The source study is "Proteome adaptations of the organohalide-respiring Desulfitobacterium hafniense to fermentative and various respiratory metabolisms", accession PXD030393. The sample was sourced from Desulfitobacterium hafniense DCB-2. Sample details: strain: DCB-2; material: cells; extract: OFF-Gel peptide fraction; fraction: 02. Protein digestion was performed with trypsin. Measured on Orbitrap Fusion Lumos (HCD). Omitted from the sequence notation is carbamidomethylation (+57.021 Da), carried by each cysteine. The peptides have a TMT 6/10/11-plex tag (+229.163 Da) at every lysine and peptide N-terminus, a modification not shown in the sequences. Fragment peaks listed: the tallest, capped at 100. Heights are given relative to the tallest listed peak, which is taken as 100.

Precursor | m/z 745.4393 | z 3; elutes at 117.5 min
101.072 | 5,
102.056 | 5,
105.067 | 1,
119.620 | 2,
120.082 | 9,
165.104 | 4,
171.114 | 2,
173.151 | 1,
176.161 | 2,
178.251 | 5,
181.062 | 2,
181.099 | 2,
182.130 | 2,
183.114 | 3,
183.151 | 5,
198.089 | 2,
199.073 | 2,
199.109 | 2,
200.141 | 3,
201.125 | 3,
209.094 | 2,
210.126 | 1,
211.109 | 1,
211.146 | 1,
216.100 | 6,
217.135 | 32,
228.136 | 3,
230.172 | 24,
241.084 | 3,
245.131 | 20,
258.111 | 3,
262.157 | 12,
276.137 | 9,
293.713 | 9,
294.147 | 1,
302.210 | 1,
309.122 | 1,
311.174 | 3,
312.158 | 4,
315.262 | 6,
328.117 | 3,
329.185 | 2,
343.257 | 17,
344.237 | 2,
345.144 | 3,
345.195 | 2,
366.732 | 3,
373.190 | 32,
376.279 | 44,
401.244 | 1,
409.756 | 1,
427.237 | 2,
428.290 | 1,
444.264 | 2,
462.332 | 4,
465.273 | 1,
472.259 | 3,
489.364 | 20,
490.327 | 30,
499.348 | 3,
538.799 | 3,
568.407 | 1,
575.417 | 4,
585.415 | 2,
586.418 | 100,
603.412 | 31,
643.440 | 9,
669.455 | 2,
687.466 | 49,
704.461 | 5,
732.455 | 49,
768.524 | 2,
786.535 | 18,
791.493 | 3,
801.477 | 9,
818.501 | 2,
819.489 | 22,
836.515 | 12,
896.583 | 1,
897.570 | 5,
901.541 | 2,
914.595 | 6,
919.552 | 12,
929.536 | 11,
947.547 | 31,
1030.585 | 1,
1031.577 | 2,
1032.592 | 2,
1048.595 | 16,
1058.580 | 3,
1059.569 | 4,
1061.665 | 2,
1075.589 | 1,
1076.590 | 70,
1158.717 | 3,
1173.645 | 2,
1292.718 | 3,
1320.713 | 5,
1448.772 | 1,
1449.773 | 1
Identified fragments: 376.279 [y1 +K] | 489.364 [y2 +L] | 586.418 [y3 +P] | 293.713 [y3^2+] | 687.466 [y4 +T] | 344.237 [y4^2+] | 786.535 [y5 +V] | 914.595 [y6 +Q] | 1061.665 [y7 +F] | 1158.717 [y8 +P] | 343.257 [b1 +L] | 490.327 [b2 +F] | 603.412 [b3 +L] | 732.455 [b4 +E] | 819.489 [b5 +S] | 947.547 [b6 +Q] | 1076.590 [b7 +E] | 1173.645 [b8 +P] | 1320.713 [b9 +F] | 1448.772 [b10 +Q] | 568.407 [y3-18] | 669.455 [y4-18] | 768.524 [y5-18] | 896.583 [y6-18] | 897.570 [y6-17] | 801.477 [b5-18] | 929.536 [b6-18] | 1058.580 [b7-18] | 1059.569 [b7-17] | 315.262 [a1] | 462.332 [a2] | 575.417 [a3] | 704.461 [a4] | 791.493 [a5] | 919.552 [a6] | 1048.595 [a7] | 1292.718 [a9] | 171.114 [int. TP-28] | 181.099 [int. TP-18] | 183.114 [int. VT-18] | 183.151 [int. PL-28] | 198.089 [int. SQ-18] | 199.109 [int. TP] | 200.141 [int. QV-28] | 201.125 [int. VT] | 211.146 [int. PL] | 216.100 [int. SQ] | 217.135 [int. PF-28] | 228.136 [int. QV] | 245.131 [int. PF] | 258.111 [int. QE] | 276.137 [int. FQ] | 311.174 [int. QVT-18] | 329.185 [int. QVT] | 345.144 [int. ESQ] | 373.190 [int. PFQ] | 472.259 [int. PFQV] | 101.072 [imm. Q] | 102.056 [imm. E] | 120.082 [imm. F] | 230.172 [intact tag] | 1449.773 [b10 M+1]
Rank 1: LFLESQEPFQVTPLK, probability 50%; alternatively IFLESQEPFQVTPLK, probability 50%
Neutral mass: 2233.296 Da